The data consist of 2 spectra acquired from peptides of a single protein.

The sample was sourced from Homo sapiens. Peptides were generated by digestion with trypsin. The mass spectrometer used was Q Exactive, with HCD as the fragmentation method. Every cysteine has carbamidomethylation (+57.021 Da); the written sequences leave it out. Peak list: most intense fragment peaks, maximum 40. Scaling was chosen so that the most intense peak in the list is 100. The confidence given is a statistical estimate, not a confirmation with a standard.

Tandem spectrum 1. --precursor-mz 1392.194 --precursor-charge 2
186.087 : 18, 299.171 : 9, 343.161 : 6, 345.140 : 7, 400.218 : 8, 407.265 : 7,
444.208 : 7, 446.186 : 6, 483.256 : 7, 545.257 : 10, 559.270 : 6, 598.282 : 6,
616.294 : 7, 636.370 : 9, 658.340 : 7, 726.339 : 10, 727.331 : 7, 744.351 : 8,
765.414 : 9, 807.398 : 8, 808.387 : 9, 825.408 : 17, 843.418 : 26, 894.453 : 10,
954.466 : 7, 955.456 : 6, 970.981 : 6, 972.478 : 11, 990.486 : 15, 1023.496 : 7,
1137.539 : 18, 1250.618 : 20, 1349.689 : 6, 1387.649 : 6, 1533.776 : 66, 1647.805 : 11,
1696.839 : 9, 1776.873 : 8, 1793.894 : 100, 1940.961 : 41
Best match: GQLTTDQVFPYPSVLNEEQ(+0.98)TQFLK
ID confidence: 95%
Fragment annotation: 186.087 [b_2]; 299.171 [b_3]; 343.161 [internal DQV]; 345.140 [internal TDQ]; 400.218 [b_4]; 407.265 [y_3]; 444.208 [internal TDQV]; 446.186 [internal TTDQ]; 483.256 [b_5-H2O]; 598.282 [b_6-H2O]; 616.294 [b_6]; 636.370 [y_5]; 726.339 [b_7-H2O]; 727.331 [b_7-NH3]; 744.351 [b_7]; 765.414 [y_6]; 825.408 [b_8-H2O]; 843.418 [b_8]; 894.453 [y_7]; 970.981 [y_16²⁺]; 972.478 [b_9-H2O]; 990.486 [b_9]; 1023.496 [y_8]; 1137.539 [y_9]; 1349.689 [y_11]; 1696.839 [y_14]; 1776.873 [y_15-NH3]; 1793.894 [y_15]; 1940.961 [y_16]

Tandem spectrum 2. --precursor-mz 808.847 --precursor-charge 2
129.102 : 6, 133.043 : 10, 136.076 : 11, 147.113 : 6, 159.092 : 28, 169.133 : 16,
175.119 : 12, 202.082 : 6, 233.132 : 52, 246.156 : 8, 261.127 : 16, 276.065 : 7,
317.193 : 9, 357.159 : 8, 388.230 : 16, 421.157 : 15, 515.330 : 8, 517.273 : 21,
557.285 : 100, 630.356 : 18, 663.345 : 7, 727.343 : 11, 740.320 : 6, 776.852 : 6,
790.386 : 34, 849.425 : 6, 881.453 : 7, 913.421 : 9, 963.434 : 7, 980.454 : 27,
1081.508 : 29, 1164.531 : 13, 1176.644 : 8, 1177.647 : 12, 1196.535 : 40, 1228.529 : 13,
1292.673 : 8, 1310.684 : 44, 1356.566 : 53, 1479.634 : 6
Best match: M(+15.99)LCDTW(+3.99)CIEAAAR
ID confidence: 90%
Fragment annotation: 133.043 [imm(C(cam))]; 159.092 [imm(W)]; 175.119 [y_1]; 233.132 [a_2]; 246.156 [y_2]; 261.127 [b_2]; 276.065 [internal CD]; 317.193 [y_3]; 357.159 [b_3-CH4SO]; 388.230 [y_4]; 421.157 [b_3]; 517.273 [y_5]; 630.356 [y_6]; 776.852 [precursor-CH4SO²⁺]; 790.386 [y_7]; 963.434 [y_8-NH3]; 980.454 [y_8]; 1081.508 [y_9]; 1196.535 [y_10]; 1356.566 [y_11]

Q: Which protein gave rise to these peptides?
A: Very long-chain specific acyl-CoA dehydrogenase, mitochondrial (ACADVL, P49748).

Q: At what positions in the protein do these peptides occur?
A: GQLTTDQVFPYPSVLNEEQTQFLK (80-103), MLCDTWCIEAAAR (601-613).

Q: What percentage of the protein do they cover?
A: Together they cover 37 out of 655 residues (6%).